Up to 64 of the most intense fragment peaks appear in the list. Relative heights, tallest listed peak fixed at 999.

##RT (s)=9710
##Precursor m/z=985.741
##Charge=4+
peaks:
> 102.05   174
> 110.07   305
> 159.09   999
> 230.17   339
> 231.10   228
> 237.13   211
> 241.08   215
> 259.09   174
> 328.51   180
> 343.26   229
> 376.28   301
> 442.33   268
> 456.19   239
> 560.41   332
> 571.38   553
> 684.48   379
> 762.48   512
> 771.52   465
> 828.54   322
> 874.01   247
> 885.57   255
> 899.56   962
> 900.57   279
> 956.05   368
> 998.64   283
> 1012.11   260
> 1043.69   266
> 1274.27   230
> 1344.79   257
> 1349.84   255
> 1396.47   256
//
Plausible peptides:
1) [+229.1629]-LVELSGGTGGDEEEEWLYGGPWDVHVHSDLAK[+229.1629] (near certain)
Modifications: a TMT 6/10/11-plex tag on the N-terminus and a TMT 6/10/11-plex tag on K32; Calculated mass: 3938.9369 Da; Intensity explained: 75%; Bonds covered: 16 of 31; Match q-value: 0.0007; Protein: Pre-mRNA 3'-end-processing factor FIP1 (Fip1l1, Q9D824); Organism: Mus musculus; Observed mass: 3938.935 Da; Order taken from the database: T8-G9, G10-W16, L17-Y18, G19-W22, D23-H25, S28-D29, L30-A31
Assigned peaks:
159.09 imm. W
899.56 y6
571.38 b3
762.48 y5
771.52 b5
684.48 b4
560.41 y3
828.54 b6
110.07 imm. H
376.28 y1
998.64 y7
900.57 y6 isotope
442.33 b2
1043.69 b9
1012.11 y16 2+
1344.79 b12 or b23-H2O 2+
885.57 b7
1349.84 y10
874.01 y14 2+
343.26 b1

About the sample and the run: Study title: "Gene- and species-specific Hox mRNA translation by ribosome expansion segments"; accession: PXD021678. Derived from Mus musculus. Sample details: strain: FVB; material: embryo lysate; time: embryonic day 11.5; extract: 4xS1m aptamer RNA pulldown, RNase A eluate. Proteins were cut into peptides with trypsin. The peptide ions were fragmented by HCD; the mass spectrometer was LTQ Orbitrap Elite. Expect fragment mass errors of up to 0.5 m/z.